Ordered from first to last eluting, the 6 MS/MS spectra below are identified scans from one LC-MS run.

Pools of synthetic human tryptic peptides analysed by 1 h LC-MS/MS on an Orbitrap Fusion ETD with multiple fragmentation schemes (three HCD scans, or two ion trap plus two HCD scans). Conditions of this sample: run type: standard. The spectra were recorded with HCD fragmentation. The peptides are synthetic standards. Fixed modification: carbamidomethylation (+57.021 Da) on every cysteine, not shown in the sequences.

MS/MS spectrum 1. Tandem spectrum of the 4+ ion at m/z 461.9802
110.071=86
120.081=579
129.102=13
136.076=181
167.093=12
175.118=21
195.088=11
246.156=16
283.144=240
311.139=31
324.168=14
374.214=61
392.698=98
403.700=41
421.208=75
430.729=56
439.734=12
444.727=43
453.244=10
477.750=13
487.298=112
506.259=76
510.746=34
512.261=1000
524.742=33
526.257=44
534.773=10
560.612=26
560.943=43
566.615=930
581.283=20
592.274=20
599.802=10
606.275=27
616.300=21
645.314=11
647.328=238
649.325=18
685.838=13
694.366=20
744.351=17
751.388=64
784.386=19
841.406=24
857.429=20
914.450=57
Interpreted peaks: 175.118 y1 | 246.156 y2 | 374.214 y3 | 487.298 y4 | 647.328 y5 | 324.168 y5++ | 784.386 y6 | 392.698 y6++ | 841.406 y7 | 421.208 y7++ | 477.750 y8++ | 506.259 y9++ | 616.300 y11++ | 512.261 y13+++ | 566.615 y14+++ | 311.139 b2 | 685.838 y12-NH3++ | 283.144 a2 | 167.093 internal GH-CO | 195.088 internal GH | 110.071 imm H | 120.081 imm F | 136.076 imm Y
Rank 1: FYFRGYGLGHCLQAR
Assignment confidence: firm
Molecular formula: C85H121N25O20S | Bond coverage: 12 of 14

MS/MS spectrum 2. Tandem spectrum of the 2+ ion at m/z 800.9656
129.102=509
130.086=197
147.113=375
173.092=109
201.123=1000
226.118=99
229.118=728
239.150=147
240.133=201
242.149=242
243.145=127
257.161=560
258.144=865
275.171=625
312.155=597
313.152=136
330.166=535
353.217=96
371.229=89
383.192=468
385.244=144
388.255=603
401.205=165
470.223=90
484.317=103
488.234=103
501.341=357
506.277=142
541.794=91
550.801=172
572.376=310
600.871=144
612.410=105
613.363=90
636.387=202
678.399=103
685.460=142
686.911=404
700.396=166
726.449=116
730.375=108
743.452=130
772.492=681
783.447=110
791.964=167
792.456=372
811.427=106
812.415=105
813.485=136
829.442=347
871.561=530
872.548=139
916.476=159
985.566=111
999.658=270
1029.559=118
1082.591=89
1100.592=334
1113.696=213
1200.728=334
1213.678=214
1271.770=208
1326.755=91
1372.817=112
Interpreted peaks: 147.113 y1 | 275.171 y2 | 388.255 y3 | 501.341 y4 | 572.376 y5 | 685.460 y6 | 772.492 y7 | 871.561 y8 | 999.658 y9 | 1113.696 y10 | 1200.728 y11 | 600.871 y11++ | 1271.770 y12 | 636.387 y12++ | 1372.817 y13 | 686.911 y13++ | 743.452 y14++ | 229.118 b2 | 330.166 b3 | 401.205 b4 | 488.234 b5 | 730.375 b7 | 829.442 b8 | 916.476 b9 | 1029.559 b10 | 1100.592 b11 | 550.801 b11++ | 1213.678 b12 | 1326.755 b13 | 129.102 y1-H2O | 130.086 y1-NH3 | 257.161 y2-H2O | 258.144 y2-NH3 | 371.229 y3-NH3 | 484.317 y4-NH3 | 678.399 y13-NH3++ | 312.155 b3-H2O | 383.192 b4-H2O | 470.223 b5-H2O | 811.427 b8-H2O | 812.415 b8-NH3 | 506.277 b10-H2O++ | 1082.591 b11-H2O | 541.794 b11-H2O++ | 201.123 a2 | 791.964 parent-H2O++ | 792.456 parent-NH3++ | 173.092 internal TA | 242.149 internal LQ | 243.145 internal NK | 385.244 internal SLAL
Rank 1: DLTASNKVSLALLQK
Assignment confidence: firm
Molecular formula: C70H125N19O23 | Bond coverage: 14 of 14

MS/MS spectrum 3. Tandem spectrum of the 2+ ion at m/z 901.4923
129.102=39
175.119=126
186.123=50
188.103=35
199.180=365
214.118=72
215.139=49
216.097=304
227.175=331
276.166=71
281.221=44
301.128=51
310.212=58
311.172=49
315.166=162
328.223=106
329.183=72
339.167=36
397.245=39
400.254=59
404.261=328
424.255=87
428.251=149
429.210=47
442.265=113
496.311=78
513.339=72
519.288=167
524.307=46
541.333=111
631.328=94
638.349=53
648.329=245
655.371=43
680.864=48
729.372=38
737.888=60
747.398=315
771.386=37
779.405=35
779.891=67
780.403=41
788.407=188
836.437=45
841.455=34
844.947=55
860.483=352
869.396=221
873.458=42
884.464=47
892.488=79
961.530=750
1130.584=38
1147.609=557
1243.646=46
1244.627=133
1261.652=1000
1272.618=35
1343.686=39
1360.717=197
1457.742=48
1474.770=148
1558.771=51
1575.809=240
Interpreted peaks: 175.119 y1 | 276.166 y2 | 404.261 y3 | 519.288 y4 | 648.329 y5 | 747.398 y6 | 860.483 y7 | 961.530 y8 | 1147.609 y9 | 1261.652 y10 | 631.328 y10++ | 1360.717 y11 | 680.864 y11++ | 1474.770 y12 | 737.888 y12++ | 1575.809 y13 | 788.407 y13++ | 844.947 y14++ | 227.175 b2 | 328.223 b3 | 442.265 b4 | 541.333 b5 | 655.371 b6 | 841.455 b7 | 1130.584 y9-NH3 | 1243.646 y10-H2O | 1244.627 y10-NH3 | 1343.686 y11-NH3 | 1457.742 y12-NH3 | 729.372 y12-NH3++ | 1558.771 y13-NH3 | 779.405 y13-H2O++ | 779.891 y13-NH3++ | 836.437 y14-NH3++ | 310.212 b3-H2O | 424.255 b4-H2O | 524.307 b5-NH3 | 638.349 b6-NH3 | 199.180 a2 | 513.339 a5 | 892.488 parent-H2O++ | 186.123 internal NV-CO | 188.103 internal TN-CO | 214.118 internal NV | 215.139 internal LT | 216.097 internal TN | 301.128 internal NW | 311.172 internal LTN-H2O | 315.166 internal TNV | 329.183 internal LTN | 428.251 internal LTNV | 429.210 internal TNVN
Rank 1: ILTNVNWTLVEDKTR
Assignment confidence: firm
Molecular formula: C80H132N22O25 | Bond coverage: 14 of 14

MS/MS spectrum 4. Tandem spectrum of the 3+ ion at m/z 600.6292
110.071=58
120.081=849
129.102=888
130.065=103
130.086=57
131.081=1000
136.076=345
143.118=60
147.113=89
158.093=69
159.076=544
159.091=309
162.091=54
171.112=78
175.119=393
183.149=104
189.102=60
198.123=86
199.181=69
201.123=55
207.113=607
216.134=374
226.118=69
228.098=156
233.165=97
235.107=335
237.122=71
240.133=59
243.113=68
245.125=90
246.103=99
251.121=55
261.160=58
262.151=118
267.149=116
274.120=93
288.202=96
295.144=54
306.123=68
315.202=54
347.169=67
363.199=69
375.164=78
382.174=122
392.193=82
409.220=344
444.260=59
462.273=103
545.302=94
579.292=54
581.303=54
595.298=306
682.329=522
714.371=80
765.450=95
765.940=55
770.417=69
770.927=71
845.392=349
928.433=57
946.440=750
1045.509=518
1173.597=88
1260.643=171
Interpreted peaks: 175.119 y1 | 262.151 y2 | 409.220 y3 | 595.298 y4 | 682.329 y5 | 845.392 y6 | 946.440 y7 | 1045.509 y8 | 1173.597 y9 | 1260.643 y10 | 159.076 b2 | 158.093 y1-NH3 | 245.125 y2-NH3 | 392.193 y3-NH3 | 928.433 y7-H2O | 228.098 b3-H2O | 375.164 b4-H2O | 131.081 a2 | 198.123 internal SK-H2O | 201.123 internal VT | 207.113 internal SF-CO | 216.134 internal SK | 235.107 internal SF | 267.149 internal FF-CO | 274.120 internal SW | 295.144 internal FF | 315.202 internal SKV | 363.199 internal FSK | 382.174 internal SFF | 462.273 internal FSKV | 120.081 imm F | 136.076 imm Y | 159.091 imm W
Rank 1: SASFFSKVTYSWFSR
Assignment confidence: firm
Molecular formula: C86H118N20O23 | Bond coverage: 11 of 14

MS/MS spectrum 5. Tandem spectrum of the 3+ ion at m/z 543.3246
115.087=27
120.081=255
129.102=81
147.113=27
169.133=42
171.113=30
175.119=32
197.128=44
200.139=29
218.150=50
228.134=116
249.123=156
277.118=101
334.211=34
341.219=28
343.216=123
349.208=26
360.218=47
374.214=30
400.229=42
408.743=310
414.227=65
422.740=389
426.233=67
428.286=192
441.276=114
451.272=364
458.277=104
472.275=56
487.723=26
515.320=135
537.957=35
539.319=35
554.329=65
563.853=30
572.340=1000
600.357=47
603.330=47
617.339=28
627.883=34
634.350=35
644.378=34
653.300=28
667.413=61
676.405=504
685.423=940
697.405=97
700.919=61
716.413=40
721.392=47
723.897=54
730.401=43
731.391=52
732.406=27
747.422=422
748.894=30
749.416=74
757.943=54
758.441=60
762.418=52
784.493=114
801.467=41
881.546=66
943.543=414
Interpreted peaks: 147.113 y1 | 218.150 y2 | 428.286 y4 | 515.320 y5 | 572.340 y6 | 685.423 y7 | 343.216 y7++ | 784.493 y8 | 881.546 y9 | 441.276 y9++ | 644.378 y12++ | 700.919 y13++ | 757.943 y14++ | 228.134 b2 | 341.219 b3 | 600.357 b5 | 747.422 b6 | 374.214 b6++ | 422.740 b7++ | 943.543 b8 | 472.275 b8++ | 129.102 y1-H2O | 554.329 y6-H2O | 667.413 y7-H2O | 334.211 y7-H2O++ | 730.401 b6-NH3 | 414.227 b7-NH3++ | 697.405 b13-NH3++ | 200.139 a2 | 169.133 internal PV-CO | 171.113 internal IG | 197.128 internal PV | 120.081 imm F | 758.441 y14++ iso1
Rank 1: LNLKMFPVIGSPLAK
Assignment confidence: firm
Molecular formula: C77H130N18O18S | Bond coverage: 12 of 14

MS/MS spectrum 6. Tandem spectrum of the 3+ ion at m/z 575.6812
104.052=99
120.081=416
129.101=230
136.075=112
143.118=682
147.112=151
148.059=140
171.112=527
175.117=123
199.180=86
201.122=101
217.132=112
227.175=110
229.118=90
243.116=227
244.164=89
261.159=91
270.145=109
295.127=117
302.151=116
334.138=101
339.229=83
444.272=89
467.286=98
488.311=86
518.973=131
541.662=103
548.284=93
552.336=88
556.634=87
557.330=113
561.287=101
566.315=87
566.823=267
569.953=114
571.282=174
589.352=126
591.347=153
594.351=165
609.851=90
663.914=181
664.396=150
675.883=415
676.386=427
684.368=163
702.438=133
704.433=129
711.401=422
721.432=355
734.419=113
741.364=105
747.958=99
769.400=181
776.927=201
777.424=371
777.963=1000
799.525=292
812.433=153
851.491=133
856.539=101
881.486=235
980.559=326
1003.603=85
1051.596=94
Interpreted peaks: 147.112 y1 | 589.352 y5 | 702.438 y6 | 663.914 y11++ | 721.432 y12++ | 777.963 y13++ | 171.112 b2 | 129.101 y1-H2O | 143.118 a2 | 120.081 imm F
Rank 1: AVIDFLVKHLSELLK
Assignment confidence: good
Molecular formula: C82H137N19O21 | Bond coverage: 6 of 14